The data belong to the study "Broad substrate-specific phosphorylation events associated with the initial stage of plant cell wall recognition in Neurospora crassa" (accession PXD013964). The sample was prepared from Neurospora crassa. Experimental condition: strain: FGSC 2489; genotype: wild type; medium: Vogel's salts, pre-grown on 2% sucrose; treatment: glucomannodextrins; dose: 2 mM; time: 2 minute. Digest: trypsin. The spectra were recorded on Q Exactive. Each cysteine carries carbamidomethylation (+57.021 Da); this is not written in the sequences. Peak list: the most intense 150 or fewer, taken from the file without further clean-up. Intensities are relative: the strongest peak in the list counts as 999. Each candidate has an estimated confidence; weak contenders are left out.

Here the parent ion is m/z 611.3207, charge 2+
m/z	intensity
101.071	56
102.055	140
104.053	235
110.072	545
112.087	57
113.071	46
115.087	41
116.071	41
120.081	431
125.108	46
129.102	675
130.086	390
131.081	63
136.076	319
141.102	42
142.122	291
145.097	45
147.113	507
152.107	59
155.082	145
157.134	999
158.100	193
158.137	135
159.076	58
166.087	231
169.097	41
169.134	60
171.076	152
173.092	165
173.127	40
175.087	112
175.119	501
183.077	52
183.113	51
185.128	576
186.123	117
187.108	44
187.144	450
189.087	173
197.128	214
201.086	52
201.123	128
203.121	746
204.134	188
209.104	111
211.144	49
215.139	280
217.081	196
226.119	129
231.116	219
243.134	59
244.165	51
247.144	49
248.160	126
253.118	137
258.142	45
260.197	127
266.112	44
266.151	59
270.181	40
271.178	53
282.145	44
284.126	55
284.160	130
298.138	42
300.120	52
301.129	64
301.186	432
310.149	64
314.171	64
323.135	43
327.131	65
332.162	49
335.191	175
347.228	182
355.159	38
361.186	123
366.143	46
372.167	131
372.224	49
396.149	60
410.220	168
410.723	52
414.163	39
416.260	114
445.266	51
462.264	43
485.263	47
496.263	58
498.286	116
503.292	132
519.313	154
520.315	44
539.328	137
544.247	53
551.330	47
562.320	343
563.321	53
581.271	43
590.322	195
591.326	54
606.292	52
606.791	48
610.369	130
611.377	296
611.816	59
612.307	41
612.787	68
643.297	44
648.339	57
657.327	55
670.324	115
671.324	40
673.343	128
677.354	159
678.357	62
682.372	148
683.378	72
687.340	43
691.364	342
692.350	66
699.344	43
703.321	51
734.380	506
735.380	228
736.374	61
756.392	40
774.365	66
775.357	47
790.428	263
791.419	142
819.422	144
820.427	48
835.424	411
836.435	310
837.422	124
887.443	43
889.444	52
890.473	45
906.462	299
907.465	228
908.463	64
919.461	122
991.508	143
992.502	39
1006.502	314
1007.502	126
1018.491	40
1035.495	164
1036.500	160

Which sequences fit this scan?
MVTAHYAISTK
Estimated confidence: 0.99

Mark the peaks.
104.05 immonium M, 110.07 immonium H, 129.10 y1-H2O, 130.09 y1-NH3, 136.08 immonium Y, 147.11 y1, 203.12 a2, 231.12 b2, 248.16 y2, 310.15 TAH internal, 332.16 b3, 335.19 y3, 372.17 AHY internal, 410.22 y7++, 410.72 y7++ isotope, 496.26 y9++, 519.31 y5, 520.32 y5 isotope, 682.37 y6, 683.38 y6 isotope, 703.32 b6, 774.37 b7, 819.42 y7, 820.43 y7 isotope, 887.44 b8, 890.47 y8, 991.51 y9

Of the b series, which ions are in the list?
b2, b3, b6, b7 and b8.

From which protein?
Protein bli-3 (bli-3, Q01358), residues 160 to 170.

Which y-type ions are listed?
y1, y2, y3, y5, y6, y7, y8 and y9.

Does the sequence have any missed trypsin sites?
None were missed.